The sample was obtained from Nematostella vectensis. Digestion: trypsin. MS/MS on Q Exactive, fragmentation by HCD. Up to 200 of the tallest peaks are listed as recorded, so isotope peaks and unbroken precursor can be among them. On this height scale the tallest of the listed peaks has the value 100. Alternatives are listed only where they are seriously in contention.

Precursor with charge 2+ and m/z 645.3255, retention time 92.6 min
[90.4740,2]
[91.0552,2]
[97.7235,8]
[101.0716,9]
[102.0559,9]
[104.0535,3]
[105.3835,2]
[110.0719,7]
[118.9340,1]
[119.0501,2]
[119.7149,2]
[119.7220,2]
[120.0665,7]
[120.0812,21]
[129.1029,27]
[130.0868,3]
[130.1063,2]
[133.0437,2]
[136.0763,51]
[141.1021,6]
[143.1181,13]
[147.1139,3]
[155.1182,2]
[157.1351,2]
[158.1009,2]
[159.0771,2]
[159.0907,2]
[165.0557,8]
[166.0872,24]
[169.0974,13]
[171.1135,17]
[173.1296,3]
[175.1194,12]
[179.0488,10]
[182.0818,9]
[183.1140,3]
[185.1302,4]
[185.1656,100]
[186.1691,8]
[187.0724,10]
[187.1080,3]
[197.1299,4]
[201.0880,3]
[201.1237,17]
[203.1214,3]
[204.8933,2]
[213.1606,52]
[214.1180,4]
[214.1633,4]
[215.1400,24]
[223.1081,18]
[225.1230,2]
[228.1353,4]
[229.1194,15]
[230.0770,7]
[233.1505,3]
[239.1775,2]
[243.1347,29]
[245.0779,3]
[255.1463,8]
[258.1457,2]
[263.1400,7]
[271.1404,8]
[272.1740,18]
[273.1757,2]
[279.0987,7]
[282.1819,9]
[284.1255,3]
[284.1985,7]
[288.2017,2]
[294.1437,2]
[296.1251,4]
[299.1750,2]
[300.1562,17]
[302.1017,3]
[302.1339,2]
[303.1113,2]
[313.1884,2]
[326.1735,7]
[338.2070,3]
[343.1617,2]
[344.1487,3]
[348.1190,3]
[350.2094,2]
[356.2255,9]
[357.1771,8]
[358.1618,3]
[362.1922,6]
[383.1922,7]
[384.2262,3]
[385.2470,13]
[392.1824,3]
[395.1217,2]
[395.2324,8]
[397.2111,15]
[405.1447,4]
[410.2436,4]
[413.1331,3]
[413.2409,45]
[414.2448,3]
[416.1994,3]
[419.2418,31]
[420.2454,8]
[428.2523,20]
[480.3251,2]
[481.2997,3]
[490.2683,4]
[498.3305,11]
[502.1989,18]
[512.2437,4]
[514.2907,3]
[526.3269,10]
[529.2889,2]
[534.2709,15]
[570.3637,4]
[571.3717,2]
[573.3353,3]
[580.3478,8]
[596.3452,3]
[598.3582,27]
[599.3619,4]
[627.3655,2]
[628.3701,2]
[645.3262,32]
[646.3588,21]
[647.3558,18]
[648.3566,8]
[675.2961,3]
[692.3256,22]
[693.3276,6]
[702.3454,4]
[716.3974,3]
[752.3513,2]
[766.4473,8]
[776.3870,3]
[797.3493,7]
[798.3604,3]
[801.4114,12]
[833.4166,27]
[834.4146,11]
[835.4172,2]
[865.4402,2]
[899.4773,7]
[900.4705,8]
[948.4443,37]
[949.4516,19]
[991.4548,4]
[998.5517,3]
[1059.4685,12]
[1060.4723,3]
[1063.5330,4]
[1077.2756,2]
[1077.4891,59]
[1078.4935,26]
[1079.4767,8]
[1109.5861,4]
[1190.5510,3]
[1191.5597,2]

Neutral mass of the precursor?
1288.636 Da, obtained as 2 × (m/z − 1.00728).

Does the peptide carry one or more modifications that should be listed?
None to report.

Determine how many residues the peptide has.
It has 11 residues.

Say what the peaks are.
175.1194 (y1), 272.1740 (y2), 419.2418 (y3), 534.2709 (y4), 833.4166 (y7), 948.4443 (y8), 1077.4891 (y9), 213.1606 (b2), 255.1463 (y2-17), 1059.4685 (y9-18), 185.1656 (a2), 645.3262 (p^2), 300.1562 (GEL internal), 302.1017 (EDG internal), 358.1618 (LED internal), 102.0559 (immonium E), 120.0812 (immonium F), 186.1691 (a2 iso1), 214.1633 (b2 iso1), 273.1757 (y2 iso1), 420.2454 (y3 iso1), 834.4146 (y7 iso1), 835.4172 (y7 iso2), 949.4516 (y8 iso1), 1060.4723 (y9-18 iso1), 1078.4935 (y9 iso1)

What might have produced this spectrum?
* VLEDGELDFPR, probability 0.99

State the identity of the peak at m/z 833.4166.
Ion: y7. m/z: 833.4166. Corresponds to the last 7 residues (GELDFPR), charge 1+.

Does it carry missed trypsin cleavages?
There are none.

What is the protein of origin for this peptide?
Eukaryotic translation initiation factor 3 subunit D (v1g235689, A7SMR1), residues 178 to 188.

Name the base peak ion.
m/z 185.1656, ion a2, the first 2 residues (VL), charge 1+, minus CO.